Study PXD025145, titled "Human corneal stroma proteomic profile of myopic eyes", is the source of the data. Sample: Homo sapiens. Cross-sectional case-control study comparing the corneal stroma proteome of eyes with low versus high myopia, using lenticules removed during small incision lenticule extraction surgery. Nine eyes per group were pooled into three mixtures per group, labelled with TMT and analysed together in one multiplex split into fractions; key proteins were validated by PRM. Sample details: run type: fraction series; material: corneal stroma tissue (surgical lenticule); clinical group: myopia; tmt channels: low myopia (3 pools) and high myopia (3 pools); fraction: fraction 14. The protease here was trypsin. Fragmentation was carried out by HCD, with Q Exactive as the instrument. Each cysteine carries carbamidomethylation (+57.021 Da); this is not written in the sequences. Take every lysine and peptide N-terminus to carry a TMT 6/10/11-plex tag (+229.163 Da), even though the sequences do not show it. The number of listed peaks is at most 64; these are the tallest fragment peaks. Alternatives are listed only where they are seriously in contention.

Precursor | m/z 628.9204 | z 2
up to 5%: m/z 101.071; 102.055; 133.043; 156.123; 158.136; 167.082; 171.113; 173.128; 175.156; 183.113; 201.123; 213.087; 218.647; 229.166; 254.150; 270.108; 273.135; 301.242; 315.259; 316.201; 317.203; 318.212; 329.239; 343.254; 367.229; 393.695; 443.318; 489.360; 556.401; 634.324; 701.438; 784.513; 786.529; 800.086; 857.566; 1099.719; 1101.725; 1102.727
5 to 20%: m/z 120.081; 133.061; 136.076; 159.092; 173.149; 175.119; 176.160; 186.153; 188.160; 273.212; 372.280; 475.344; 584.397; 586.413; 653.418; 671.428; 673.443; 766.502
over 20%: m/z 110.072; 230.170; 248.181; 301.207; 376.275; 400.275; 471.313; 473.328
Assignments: y1 = 376.275, y2 = 473.328, y3 = 586.413, y4 = 673.443, y5 = 786.529, y6 = 857.566, b1 = 301.207, b2 = 400.275, b3 = 471.313, b4 = 584.397, b5 = 671.428, b6 = 784.513, b5-H2O = 653.418, b6-H2O = 766.502, a1 = 273.212, a2 = 372.280, a3 = 443.318, a4 = 556.401, cleaved tag = 230.170
Peptide candidates:
- AVAISLPK | confident
Modified residues: only the fixed ones | Elemental formula: C53[13C]8H107N11[15N]2O14 | Calculated monoisotopic mass: 1255.8270 Da | Precursor mass error: -0.6 ppm | Bonds covered: 7 of 7 | Protein match: Serpin H1 (SERPINH1, P50454) | Protein positions: 301-308 | Organism: Homo sapiens | Observed mass: 1255.826 Da | Residues the ladder does not order: none